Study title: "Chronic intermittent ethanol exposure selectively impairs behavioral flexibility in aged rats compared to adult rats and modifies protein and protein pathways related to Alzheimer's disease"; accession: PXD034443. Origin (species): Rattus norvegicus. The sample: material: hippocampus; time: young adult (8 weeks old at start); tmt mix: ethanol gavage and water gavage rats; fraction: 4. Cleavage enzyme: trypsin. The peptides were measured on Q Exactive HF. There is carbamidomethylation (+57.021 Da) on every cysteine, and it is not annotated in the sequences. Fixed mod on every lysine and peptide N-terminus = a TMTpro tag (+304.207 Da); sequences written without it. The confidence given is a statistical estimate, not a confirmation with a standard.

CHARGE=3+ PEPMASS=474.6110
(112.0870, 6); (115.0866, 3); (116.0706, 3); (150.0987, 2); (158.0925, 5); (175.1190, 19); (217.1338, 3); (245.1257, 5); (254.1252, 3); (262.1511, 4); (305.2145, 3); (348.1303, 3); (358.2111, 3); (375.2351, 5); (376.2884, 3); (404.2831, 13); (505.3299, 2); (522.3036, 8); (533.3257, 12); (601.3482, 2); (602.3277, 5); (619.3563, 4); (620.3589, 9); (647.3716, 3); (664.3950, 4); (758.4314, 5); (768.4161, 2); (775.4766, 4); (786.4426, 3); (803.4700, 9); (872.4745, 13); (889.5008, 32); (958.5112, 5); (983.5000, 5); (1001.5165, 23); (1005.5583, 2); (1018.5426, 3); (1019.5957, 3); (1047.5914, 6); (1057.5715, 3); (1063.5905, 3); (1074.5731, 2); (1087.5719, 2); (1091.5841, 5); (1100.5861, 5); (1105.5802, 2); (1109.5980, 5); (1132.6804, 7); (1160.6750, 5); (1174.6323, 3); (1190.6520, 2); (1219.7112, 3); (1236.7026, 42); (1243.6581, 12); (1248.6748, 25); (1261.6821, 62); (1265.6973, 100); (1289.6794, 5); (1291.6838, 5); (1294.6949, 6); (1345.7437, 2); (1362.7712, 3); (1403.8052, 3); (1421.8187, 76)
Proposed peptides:
* VENRPFLSR [99%]
Modifications: only the fixed ones
Chemical formula: C57[13C]7H105N17[15N]2O17
Theoretical neutral mass: 1420.8111 Da
Bonds covered: 8 of 8
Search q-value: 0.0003
From protein: Neurotrimin (Ntm, Q62718)
Residues: 271-279
Neutral mass: 1420.811 Da
Peak annotations:
y1: 175.1190
y2: 262.1511
y3: 375.2351
y4: 522.3036
y5: 619.3563
y7: 889.5008
y8: 1018.5426
b1: 404.2831
b2: 533.3257
b3: 647.3716
b4: 803.4700
b6: 1047.5914
b7: 1160.6750
y1-NH3: 158.0925
y2-NH3: 245.1257
y3-NH3: 358.2111
y5-H2O: 601.3482
y5-NH3: 602.3277
y6-NH3: 758.4314
y7-NH3: 872.4745
y8-NH3: 1001.5165
b4-NH3: 786.4426
a1: 376.2884
a2: 505.3299
a4: 775.4766
a6: 1019.5957
a7: 1132.6804
prec: 1421.8187
Imm-R-NH3: 112.0870
whole tag: 305.2145